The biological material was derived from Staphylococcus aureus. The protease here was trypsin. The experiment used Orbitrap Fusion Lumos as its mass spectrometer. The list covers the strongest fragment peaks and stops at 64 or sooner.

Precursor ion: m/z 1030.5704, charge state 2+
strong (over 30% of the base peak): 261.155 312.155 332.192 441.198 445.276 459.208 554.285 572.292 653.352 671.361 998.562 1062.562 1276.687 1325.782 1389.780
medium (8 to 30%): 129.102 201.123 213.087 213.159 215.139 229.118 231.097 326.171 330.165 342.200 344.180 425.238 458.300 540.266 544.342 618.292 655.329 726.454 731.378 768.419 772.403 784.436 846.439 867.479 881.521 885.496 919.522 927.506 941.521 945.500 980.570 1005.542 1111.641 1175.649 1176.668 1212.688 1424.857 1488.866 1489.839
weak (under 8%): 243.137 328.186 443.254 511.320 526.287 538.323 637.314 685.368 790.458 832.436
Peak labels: y_10 (1062.562); b_9 (998.562); b_5 (572.292); y_4 (445.276); b_4 (459.208); y_12 (1276.687); y_13-64 (1325.782); y_13 (1389.780); b_6 (671.361); b_4-18 (441.198); b_5-18 (554.285); y_3 (332.192); b_6-18 (653.352); y_2 (261.155); b_3-18 (312.155); int LTE (344.180); y_12-64 (1212.688); b_2 (229.118); y_11-64 (1111.641); int TE (231.097); y_5 (544.342); b_3 (330.165); y_11 (1175.649); a_2 (201.123); b_8-18 (867.479); b_9-18 (980.570); y_9 (1005.542); b_7 (784.436); y_7-64 (726.454); y_1-18 (129.102); y_14 (1488.866); int LV (213.159); int LT (215.139); int ELV (342.200); int LTE-18 (326.171); b_8 (885.496); int TE-18 (213.087); y_7 (790.458)
First choice: DLTELVLTLGSQM(ox)VVLANK
Match confidence: 99%
Other possibilities: n/a
Mass error: +1.3 ppm; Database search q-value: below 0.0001; Source protein: Pyrimidine-nucleoside phosphorylase (pdp, Q99SC3); Position in protein: 267-285; Neutral mass: 2059.126 Da; Residues whose order the peaks leave open: D1-L2, S11-Q12, M13-V14, N18-K19